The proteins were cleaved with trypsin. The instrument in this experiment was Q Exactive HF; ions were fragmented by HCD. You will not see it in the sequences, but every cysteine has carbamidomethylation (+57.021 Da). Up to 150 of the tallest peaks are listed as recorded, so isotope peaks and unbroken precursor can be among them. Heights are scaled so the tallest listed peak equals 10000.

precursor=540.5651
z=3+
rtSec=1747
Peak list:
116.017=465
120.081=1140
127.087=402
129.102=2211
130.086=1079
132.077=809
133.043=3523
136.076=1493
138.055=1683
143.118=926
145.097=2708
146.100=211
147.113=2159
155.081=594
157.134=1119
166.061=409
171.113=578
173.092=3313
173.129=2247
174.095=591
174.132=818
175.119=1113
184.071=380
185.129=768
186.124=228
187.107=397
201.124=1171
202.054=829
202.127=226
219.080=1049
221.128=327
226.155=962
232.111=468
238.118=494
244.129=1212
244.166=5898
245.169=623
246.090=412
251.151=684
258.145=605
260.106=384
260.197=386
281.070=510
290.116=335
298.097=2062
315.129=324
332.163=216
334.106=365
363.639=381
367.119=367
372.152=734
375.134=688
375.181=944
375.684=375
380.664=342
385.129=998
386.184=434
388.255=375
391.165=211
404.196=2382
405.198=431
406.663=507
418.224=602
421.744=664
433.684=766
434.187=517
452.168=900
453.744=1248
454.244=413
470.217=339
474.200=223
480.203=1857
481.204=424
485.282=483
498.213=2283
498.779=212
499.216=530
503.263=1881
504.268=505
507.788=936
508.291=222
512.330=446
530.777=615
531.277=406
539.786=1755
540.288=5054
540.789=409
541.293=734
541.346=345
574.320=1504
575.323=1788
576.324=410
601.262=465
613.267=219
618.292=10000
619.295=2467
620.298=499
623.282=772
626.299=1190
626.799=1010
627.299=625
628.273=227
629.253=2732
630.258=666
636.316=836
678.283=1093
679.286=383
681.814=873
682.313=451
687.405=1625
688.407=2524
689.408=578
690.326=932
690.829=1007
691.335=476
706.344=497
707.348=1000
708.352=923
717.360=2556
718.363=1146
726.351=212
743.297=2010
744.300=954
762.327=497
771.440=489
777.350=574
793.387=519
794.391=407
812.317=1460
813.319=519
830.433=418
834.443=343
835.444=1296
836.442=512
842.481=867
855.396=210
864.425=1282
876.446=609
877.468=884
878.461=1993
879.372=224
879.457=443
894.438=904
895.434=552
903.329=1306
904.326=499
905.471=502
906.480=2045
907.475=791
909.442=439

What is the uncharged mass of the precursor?
1618.673 Da, obtained as 3 × (m/z − 1.00728).

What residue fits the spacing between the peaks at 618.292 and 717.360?
The distance between the peaks is 99.068, which fits the residue mass of valine (V), 99.068.

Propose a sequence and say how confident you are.
CHSIMNCVDVCPK (prob. 99%)

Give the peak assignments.
129.102,y1-H2O
130.086,y1-NH3
133.043,a1
147.113,y1
226.155,y2-H2O
244.166,y2
245.169,y2 isotope
298.097,b2
315.129,b5++
332.163,int(SIM)
363.639,b6-NH3++
367.119,b3-H2O
372.152,b6++
375.134,int(CVD)
385.129,b3
386.184,y3-H2O
404.196,y3
405.198,y3 isotope
452.168,b7++
470.217,a4
474.200,int(CVDV)
480.203,b4-H2O
481.204,b4-H2O isotope
498.213,b4
499.216,b4 isotope
503.263,y4
504.268,y4 isotope
601.262,y5-NH3
618.292,y5
619.295,y5 isotope
620.298,y5 2nd isotope
629.253,b5
630.258,b5 isotope
717.360,y6
718.363,y6 isotope
743.297,b6
744.300,b6 isotope
903.329,b7
904.326,b7 isotope

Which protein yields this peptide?
Succinate dehydrogenase iron-sulfur subunit (sdhB, Q0K8G0), residues 201 to 213.

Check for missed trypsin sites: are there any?
Missed cleavages: none.

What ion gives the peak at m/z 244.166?
m/z 244.166 is y2: the last 2 residues (PK), charge 1+.

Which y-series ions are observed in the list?
y1, y2, y3, y4, y5 and y6.